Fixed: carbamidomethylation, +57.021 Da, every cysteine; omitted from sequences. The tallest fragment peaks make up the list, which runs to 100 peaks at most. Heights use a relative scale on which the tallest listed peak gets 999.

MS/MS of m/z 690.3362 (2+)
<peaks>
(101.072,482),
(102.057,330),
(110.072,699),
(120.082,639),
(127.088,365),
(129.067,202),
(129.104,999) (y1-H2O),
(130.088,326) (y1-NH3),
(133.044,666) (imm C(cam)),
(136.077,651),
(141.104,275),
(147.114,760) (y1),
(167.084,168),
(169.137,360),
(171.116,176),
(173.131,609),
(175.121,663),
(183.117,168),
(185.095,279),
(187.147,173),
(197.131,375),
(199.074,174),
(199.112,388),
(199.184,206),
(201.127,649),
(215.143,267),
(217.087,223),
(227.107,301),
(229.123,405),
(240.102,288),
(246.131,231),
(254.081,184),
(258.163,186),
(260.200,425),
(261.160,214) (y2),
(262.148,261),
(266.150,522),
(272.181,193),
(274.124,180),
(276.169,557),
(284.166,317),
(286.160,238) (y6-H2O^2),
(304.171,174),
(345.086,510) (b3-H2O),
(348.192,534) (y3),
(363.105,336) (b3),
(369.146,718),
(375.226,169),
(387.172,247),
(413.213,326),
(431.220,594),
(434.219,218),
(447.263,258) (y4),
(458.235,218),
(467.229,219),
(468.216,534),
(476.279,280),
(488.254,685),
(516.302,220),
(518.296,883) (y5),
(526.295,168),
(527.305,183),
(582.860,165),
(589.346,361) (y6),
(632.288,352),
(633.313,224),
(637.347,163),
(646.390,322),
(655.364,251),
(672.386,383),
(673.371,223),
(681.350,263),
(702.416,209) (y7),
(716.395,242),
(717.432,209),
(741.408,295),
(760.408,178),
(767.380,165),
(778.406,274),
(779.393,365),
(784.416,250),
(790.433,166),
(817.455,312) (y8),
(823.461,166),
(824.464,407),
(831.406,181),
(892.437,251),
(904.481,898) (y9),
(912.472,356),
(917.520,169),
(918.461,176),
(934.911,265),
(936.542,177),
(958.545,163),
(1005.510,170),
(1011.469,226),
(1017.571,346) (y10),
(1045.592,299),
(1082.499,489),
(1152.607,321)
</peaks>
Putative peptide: DSCLSDLAAVSNK
Conf.: high
PTMs: only the fixed ones; Mass error: +13.0 ppm; Share of listed intensity explained: 23%; From protein: Conserved oligomeric Golgi complex subunit 4 (COG4, Q9H9E3); Residues: 587-599; Protein's organism: Homo sapiens; Order taken from the database: D1-C3

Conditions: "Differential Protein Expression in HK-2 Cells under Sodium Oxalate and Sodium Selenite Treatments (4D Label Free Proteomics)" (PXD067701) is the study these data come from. This one is from Homo sapiens. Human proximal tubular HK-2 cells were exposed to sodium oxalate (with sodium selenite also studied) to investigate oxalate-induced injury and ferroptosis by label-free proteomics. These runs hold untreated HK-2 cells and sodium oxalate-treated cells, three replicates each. Sample conditions: strain: HK-2; material: cells. The digesting enzyme was trypsin. Tandem mass spectra were obtained on Q Exactive by means of HCD fragmentation.